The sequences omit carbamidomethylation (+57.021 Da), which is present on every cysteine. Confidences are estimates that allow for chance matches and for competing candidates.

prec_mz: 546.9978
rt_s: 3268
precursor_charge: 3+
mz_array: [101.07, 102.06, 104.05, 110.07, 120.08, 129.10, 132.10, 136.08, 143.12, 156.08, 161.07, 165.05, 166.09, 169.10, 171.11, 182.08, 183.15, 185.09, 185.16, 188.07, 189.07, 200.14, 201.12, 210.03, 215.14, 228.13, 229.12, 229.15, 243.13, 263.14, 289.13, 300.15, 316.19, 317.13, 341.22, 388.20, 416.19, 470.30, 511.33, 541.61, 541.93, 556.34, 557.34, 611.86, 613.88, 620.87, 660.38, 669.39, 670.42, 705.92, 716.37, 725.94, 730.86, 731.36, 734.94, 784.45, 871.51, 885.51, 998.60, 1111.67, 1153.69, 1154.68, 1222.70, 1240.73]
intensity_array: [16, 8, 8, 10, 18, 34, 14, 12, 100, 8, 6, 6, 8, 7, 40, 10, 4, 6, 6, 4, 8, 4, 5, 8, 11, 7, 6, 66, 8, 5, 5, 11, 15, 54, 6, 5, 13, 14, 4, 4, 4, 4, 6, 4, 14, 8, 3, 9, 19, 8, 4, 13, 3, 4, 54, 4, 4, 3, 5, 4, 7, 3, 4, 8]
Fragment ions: 102.06: imm E, 132.10: y1, 143.12: a2, 171.11: b2, 185.09: int(SP), 200.14: int(KA), 215.14: int(EI-CO), 228.13: int(LN), 229.15: y2, 243.13: int(EI), 300.15: b3, 316.19: y3, 341.22: int(ILN), 557.34: y10(2+), 613.88: y11(2+), 670.42: y12(2+), 705.92: b13(2+), 725.94: y13-H2O(2+), 734.94: y13(2+), 871.51: y8, 1153.69: b10
ID: AVEILNKEKKAVSPL
ID confidence: almost certain
Chemical formula: C74H131N19O22
Bonds covered: 9 of 14
Protein match: Interferon-induced, double-stranded RNA-activated protein kinase (EIF2AK2, P19525)
Residues: 71-85
Neutral mass: 1637.972 Da
Residues whose order the peaks leave open: A1-V2, N6-K7, E8-K10, A11-V12

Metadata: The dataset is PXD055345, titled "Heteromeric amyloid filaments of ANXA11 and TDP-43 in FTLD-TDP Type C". The sample was prepared from Homo sapiens. Recorded for this sample: material: prefrontal cortex, sarkosyl-insoluble filament extract; clinical group: FTLD-TDP type C; extract: sarkosyl-insoluble, chymotrypsin digest; fraction: 1. Cleavage enzyme: chymotrypsin. MS2 spectra: HCD, acquired on Q Exactive Plus.